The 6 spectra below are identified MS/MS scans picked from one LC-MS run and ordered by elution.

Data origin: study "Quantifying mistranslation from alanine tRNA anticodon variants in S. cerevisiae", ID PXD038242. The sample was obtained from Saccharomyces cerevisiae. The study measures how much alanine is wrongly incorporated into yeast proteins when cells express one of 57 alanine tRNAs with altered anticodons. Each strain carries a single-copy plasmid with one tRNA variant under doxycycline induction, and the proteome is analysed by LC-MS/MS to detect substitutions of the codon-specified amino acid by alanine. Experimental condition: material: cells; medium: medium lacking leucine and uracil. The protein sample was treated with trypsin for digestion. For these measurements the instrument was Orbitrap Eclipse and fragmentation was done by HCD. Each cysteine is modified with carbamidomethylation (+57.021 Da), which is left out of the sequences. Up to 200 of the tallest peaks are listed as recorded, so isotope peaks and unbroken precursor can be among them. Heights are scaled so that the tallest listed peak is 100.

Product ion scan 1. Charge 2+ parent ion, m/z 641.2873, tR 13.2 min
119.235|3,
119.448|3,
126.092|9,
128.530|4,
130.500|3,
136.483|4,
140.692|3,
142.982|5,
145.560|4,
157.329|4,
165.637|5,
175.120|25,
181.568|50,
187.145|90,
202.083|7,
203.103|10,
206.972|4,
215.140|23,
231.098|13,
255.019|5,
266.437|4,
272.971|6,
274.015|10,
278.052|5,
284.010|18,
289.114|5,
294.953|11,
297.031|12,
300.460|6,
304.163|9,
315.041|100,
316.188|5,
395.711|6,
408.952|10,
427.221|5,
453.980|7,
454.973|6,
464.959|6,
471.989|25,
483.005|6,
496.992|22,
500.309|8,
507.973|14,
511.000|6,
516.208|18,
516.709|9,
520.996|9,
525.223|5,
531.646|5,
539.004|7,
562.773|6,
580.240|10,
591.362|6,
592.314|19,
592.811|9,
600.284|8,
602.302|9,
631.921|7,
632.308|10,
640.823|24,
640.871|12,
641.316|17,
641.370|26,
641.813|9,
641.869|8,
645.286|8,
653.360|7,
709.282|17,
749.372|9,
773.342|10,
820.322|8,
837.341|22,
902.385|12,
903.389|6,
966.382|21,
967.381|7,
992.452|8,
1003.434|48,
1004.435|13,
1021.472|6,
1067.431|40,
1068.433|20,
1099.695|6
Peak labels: y1 175.120; y2 304.163; y4 580.240; y5 709.282; y6 837.341; y7 966.382; y8 1067.431; b2 215.140; b3 316.188; y5-64 645.286; y6-64 773.342; y6-17 820.322; y7-64 902.385; y8-64 1003.434; b4-18 427.221; a2 187.145; y7-64 M+1 903.389; y7 M+1 967.381; y8-64 M+1 1004.435; y8 M+1 1068.433
Proposed peptides:
1. TLTEQEM[Oxidation]EER: 99%
Calculated monoisotopic mass: 1280.5554 Da
Measured neutral mass: 1280.560 Da

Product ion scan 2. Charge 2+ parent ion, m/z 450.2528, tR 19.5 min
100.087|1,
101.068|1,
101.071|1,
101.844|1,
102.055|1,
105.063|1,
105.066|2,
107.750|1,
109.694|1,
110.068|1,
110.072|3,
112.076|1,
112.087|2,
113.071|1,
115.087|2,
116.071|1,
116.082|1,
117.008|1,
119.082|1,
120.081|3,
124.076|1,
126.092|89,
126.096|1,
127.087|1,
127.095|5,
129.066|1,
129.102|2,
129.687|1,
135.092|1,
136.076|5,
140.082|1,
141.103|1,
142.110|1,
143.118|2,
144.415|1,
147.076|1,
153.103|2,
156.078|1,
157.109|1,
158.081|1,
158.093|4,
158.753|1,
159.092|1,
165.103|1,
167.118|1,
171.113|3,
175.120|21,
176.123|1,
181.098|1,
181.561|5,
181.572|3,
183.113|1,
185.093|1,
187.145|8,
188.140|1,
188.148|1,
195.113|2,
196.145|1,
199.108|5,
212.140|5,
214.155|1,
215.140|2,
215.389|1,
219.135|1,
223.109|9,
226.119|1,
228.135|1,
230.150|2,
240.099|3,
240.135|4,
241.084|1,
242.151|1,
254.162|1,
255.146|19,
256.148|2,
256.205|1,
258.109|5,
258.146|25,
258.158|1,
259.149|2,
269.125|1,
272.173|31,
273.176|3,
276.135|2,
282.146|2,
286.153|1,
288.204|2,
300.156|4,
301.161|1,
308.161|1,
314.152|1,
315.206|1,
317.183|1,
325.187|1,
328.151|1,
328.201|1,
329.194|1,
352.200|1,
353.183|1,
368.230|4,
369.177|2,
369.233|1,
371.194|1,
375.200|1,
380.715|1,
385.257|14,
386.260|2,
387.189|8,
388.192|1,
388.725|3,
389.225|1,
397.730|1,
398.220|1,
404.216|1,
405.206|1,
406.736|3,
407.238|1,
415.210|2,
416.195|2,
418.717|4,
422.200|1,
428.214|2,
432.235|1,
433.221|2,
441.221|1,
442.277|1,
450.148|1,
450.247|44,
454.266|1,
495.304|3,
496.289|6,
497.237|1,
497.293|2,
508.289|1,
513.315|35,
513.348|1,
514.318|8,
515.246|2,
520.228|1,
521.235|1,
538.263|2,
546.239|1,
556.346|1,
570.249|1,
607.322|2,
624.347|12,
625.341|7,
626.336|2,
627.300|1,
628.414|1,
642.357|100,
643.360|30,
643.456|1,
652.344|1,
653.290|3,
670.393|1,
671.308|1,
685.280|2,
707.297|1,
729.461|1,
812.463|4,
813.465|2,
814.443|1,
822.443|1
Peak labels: y1 175.120; y2 272.173; y3 385.257; y4 513.315; y5 642.357; y6 812.463; y6^2 406.736; b2 258.146; b3 387.189; b4 515.246; y1-18 157.109; y1-17 158.093; y2-18 254.162; y2-17 255.146; y3-17 368.230; y4-18 495.304; y4-17 496.289; y5-18 624.347; y6-18^2 397.730; y6-17^2 398.220; b2-18 240.135; b3-18 369.177; b4-18 497.237; a2 230.150; internal QL-28 214.155; internal EQ-18 240.099; internal QL 242.151; internal EQ 258.109; internal K[Acetyl]E-18 282.146; internal K[Acetyl]E 300.156; internal EQL-18 353.183; internal EQL 371.194; internal K[Acetyl]EQ 428.214; immonium Q 101.071; immonium E 102.055; immonium R-17 112.087; immonium K(ac)-17 126.092; immonium K(ac) 143.118; immonium K(ac)-17 M+1 127.095; y1 M+1 176.123; y2-17 M+1 256.148; b2 M+1 259.149; y2 M+1 273.176; internal K[Acetyl]E M+1 301.161; y3-17 M+1 369.233; y3 M+1 386.260; b3 M+1 388.192; y6^2 M+1 407.238; y4-17 M+1 497.293; y4 M+1 514.318; y5 M+1 643.360; y6 M+1 813.465
Proposed peptides:
1. SK[Acetyl]EQLPR: 99%
Calculated monoisotopic mass: 898.4872 Da
Measured neutral mass: 898.491 Da

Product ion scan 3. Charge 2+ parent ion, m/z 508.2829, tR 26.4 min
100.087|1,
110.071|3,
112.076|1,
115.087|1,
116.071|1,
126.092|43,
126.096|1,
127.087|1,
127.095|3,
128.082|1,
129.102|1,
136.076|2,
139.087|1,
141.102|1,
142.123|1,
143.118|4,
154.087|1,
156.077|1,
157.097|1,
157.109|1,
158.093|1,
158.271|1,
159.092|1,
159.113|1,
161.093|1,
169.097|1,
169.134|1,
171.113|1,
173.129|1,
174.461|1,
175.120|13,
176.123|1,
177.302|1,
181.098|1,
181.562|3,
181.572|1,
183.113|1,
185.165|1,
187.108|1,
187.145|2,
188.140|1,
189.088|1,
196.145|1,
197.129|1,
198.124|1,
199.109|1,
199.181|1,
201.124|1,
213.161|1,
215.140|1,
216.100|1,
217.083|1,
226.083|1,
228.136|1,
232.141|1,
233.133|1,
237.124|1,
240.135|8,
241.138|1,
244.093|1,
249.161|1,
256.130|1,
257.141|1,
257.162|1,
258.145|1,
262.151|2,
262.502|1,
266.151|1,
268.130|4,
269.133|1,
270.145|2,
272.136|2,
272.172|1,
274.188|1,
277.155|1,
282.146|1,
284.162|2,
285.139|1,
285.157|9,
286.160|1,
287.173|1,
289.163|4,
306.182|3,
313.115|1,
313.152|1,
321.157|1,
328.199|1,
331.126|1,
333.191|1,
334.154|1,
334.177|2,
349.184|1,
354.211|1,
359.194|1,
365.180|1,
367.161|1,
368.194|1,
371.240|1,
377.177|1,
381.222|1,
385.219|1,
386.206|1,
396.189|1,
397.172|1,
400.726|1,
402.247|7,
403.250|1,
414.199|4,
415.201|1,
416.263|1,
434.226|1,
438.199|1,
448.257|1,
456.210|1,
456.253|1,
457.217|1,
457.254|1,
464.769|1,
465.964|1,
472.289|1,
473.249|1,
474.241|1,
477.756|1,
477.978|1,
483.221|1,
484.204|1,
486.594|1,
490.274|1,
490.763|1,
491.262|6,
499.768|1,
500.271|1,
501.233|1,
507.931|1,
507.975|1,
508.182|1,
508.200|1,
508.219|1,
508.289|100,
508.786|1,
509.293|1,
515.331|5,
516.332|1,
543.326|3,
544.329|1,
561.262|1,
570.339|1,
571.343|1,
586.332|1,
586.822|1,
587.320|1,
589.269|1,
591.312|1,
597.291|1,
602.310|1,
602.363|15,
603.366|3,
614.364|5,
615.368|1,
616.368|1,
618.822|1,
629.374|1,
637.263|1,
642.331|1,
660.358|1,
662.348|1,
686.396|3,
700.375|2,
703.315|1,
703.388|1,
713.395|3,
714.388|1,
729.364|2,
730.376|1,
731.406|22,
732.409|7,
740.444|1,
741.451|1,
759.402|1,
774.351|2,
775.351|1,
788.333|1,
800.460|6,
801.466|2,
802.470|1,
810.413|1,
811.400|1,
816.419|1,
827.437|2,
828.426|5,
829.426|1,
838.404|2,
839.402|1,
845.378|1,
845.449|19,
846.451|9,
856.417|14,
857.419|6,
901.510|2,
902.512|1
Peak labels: y1 175.120; y2 289.163; y3 402.247; y4 515.331; y5 602.363; y6 731.406; y7 845.449; b2 285.157; b3 414.199; b4 501.233; y1-18 157.109; y1-17 158.093; y2-17 272.136; y3-17 385.219; y6-18 713.395; y7-18 827.437; y7-17 828.426; b2-17 268.130; b3-18 396.189; b3-17 397.172; b4-18 483.221; b4-17 484.204; b5-17 597.291; a1 143.118; a2 257.162; a3 386.206; parent-17^2 499.768; internal SL-28 173.129; internal SL-18 183.113; internal ES-28 189.088; internal SL 201.124; internal NE-28 216.100; internal ES 217.083; internal NE-18 226.083; internal LN 228.136; internal NE 244.093; internal NES-18 313.115; internal NES 331.126; immonium K(ac)-17 126.092; immonium K(ac)-17 M+1 127.095; y1 M+1 176.123; b2-17 M+1 269.133; b2 M+1 286.160; y3 M+1 403.250; b3 M+1 415.201; parent-17^2 M+1 500.271; y4 M+1 516.332; y5 M+1 603.366; y6 M+1 732.409; y7-17 M+1 829.426; y7 M+1 846.451
Proposed peptides:
1. K[Acetyl]NESLLNR: 99%
Calculated monoisotopic mass: 1014.5458 Da
Measured neutral mass: 1014.551 Da
Probably co-isolated: ITSVAATPVR/2 at m/z 507.80, with b2 215.140; y2 274.188; y3 371.240; y4 472.289; y5 543.326; y6 614.364; y8 800.460; y9 901.510

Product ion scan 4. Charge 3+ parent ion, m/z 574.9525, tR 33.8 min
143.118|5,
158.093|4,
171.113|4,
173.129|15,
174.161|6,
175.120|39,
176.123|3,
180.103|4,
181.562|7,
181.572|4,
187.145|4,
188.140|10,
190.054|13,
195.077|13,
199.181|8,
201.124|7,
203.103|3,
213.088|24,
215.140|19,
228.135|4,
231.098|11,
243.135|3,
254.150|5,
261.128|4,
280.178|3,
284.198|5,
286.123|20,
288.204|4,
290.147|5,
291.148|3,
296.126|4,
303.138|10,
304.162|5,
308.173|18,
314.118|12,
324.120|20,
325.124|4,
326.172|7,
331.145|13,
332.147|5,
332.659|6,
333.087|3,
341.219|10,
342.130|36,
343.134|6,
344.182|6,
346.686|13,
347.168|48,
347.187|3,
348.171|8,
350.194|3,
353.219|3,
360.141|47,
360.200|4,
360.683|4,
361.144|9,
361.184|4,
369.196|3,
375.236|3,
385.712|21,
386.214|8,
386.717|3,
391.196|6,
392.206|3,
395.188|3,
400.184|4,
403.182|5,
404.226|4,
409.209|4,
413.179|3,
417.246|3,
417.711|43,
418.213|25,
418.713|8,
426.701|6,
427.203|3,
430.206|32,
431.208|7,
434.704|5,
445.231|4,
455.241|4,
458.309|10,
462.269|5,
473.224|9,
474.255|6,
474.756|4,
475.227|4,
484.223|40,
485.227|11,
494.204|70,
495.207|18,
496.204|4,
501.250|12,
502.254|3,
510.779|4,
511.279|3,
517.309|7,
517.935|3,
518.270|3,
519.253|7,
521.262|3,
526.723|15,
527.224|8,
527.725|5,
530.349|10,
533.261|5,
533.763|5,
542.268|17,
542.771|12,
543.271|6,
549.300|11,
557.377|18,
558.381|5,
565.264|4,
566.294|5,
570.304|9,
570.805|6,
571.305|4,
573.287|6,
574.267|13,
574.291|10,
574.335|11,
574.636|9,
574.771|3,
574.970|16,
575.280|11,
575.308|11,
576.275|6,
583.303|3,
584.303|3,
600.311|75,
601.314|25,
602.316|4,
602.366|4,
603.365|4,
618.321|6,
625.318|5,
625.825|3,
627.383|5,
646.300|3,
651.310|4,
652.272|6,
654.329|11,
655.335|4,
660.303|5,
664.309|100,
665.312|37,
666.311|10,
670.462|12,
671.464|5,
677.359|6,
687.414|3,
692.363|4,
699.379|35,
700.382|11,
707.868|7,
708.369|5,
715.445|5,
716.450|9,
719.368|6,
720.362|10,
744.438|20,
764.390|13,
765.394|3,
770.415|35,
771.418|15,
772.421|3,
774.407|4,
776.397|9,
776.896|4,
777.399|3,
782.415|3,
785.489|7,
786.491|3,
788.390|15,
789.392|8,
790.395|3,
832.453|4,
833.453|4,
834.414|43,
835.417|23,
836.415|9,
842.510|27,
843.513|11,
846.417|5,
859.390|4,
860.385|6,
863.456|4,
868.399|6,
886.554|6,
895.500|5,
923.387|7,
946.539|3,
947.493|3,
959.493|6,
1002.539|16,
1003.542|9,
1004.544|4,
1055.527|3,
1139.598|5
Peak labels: y1 175.120; y2 288.204; y3 375.236; y4 462.269; y5 549.300; y6 677.359; y7 764.390; y8 863.456; b2 215.140; b5 660.303; b7 860.385; y1-17 158.093; a2 187.145; immonium K(ac) 143.118; y1 M+1 176.123; y7 M+1 765.394
Proposed peptides:
1. TLCK[Acetyl]DAEVSQSSSIR: 90%
Calculated monoisotopic mass: 1721.8254 Da
Measured neutral mass: 1721.836 Da

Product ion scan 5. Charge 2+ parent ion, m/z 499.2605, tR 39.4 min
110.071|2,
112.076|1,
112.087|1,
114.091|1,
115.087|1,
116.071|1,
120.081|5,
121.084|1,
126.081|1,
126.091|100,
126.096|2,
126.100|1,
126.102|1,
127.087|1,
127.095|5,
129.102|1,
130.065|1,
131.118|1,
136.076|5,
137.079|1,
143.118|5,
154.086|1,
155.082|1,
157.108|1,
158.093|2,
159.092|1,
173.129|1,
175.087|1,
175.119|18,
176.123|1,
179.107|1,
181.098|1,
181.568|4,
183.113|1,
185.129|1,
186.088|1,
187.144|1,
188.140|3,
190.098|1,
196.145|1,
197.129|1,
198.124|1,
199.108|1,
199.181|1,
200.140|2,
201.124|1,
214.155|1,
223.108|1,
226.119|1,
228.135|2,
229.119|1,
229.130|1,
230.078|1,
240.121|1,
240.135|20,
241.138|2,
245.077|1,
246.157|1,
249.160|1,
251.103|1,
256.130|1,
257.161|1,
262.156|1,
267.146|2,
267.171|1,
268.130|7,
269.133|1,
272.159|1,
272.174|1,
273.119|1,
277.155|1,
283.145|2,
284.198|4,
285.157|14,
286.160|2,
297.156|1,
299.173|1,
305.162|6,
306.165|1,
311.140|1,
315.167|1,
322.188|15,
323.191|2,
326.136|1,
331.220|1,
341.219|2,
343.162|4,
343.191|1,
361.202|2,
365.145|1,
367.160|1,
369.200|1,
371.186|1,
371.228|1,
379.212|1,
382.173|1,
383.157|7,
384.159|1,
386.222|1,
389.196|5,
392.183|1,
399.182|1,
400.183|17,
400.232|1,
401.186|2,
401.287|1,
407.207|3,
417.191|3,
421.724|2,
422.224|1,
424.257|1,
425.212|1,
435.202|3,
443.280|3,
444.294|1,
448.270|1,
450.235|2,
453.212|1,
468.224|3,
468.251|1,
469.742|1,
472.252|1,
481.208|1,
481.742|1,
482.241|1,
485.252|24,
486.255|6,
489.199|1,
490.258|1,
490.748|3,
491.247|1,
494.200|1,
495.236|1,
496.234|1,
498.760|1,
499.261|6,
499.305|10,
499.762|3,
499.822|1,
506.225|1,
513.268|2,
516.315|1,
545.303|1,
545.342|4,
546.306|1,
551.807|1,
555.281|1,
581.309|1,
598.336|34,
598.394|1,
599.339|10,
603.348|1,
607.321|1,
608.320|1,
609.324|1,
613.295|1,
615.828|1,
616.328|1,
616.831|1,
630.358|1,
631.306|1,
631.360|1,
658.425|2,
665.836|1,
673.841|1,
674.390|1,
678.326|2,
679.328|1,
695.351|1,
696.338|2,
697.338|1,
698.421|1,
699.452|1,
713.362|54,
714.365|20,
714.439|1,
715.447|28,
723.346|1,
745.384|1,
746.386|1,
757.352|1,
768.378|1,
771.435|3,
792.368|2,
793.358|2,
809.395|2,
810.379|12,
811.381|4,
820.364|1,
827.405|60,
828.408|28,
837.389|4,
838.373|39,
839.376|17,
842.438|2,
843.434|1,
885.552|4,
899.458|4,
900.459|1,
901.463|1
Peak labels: y1 175.119; y2 322.188; y3 485.252; y4 598.336; y5 713.362; y6 827.405; b2 285.157; b3 400.183; b4 513.268; y1-18 157.108; y1-17 158.093; y2-17 305.162; y3-17 468.224; y4-17 581.309; y5-18 695.351; y5-17 696.338; y6-18 809.395; y6-17 810.379; b2-18 267.146; b2-17 268.130; b3-18 382.173; b3-17 383.157; a1 143.118; a2 257.161; parent-18^2 490.258; parent-17^2 490.748; parent^2 499.261; internal DL-28 201.124; internal DL 229.119; internal ND 230.078; internal LY-28 249.160; internal LY 277.155; internal YF-28 283.145; internal YF 311.140; internal NDL 343.162; internal DLY 392.183; internal NDLY 506.225; immonium R-17 112.087; immonium F 120.081; immonium K(ac)-17 126.091; immonium Y 136.076; immonium F M+1 121.084; immonium Y M+1 137.079; y1 M+1 176.123; b2-17 M+1 269.133; b2 M+1 286.160; y2-17 M+1 306.165; y2 M+1 323.191; b3-17 M+1 384.159; b3 M+1 401.186; y3 M+1 486.255; parent-17^2 M+1 491.247; parent^2 M+1 499.762; y4 M+1 599.339; y5-17 M+1 697.338; y5 M+1 714.365; y6-17 M+1 811.381; y6 M+1 828.408
Proposed peptides:
1. K[Acetyl]NDLYFR: 98%
Calculated monoisotopic mass: 996.5029 Da
Measured neutral mass: 996.506 Da

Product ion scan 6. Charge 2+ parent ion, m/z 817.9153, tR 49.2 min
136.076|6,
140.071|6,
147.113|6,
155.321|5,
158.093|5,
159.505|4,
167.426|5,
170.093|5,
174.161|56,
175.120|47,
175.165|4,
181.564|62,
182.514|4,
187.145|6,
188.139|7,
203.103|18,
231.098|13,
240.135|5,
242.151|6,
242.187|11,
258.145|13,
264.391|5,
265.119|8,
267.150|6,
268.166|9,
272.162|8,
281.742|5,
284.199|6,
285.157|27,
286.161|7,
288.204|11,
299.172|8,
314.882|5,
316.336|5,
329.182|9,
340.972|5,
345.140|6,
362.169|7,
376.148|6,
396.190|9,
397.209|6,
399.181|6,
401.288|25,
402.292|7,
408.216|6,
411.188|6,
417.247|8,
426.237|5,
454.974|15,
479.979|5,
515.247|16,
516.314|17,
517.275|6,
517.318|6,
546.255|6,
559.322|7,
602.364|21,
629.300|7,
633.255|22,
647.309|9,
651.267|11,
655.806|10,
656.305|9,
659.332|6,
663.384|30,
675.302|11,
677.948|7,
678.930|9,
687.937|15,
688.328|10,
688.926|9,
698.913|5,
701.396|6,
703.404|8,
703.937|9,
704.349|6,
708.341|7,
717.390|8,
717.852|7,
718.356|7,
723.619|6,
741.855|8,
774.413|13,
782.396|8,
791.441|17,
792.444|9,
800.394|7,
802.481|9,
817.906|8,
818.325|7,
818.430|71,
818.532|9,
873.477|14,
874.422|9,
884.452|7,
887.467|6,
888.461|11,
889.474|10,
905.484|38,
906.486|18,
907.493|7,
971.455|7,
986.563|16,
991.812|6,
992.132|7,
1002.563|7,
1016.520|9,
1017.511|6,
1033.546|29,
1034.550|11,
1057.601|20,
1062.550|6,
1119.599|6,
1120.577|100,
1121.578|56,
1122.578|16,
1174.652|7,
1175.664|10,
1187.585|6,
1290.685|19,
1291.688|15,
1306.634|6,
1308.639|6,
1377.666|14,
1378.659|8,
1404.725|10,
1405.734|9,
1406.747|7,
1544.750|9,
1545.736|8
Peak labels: y1 175.120; y2 288.204; y3 401.288; y4 516.314; y5 663.384; y6 791.441; y7 905.484; y8 1033.546; y8^2 517.275; y9 1120.577; y10 1290.685; y11 1404.725; b2 231.098; b3 345.140; b4 515.247; y1-17 158.093; y6-17 774.413; y7-18 887.467; y7-17 888.461; y8-17 1016.520; a2 203.103; parent^2 817.906; y3 M+1 402.292; y4 M+1 517.318; y6 M+1 792.444; y7 M+1 906.486; y7 M+2 907.493; y8 M+1 1034.550; y9 M+1 1121.578; y9 M+2 1122.578; y10 M+1 1291.688; y11 M+1 1405.734; y11 M+2 1406.747
Proposed peptides:
1. TENK[Acetyl]SQNQFDLIR: 99%
Calculated monoisotopic mass: 1633.8060 Da
Measured neutral mass: 1633.816 Da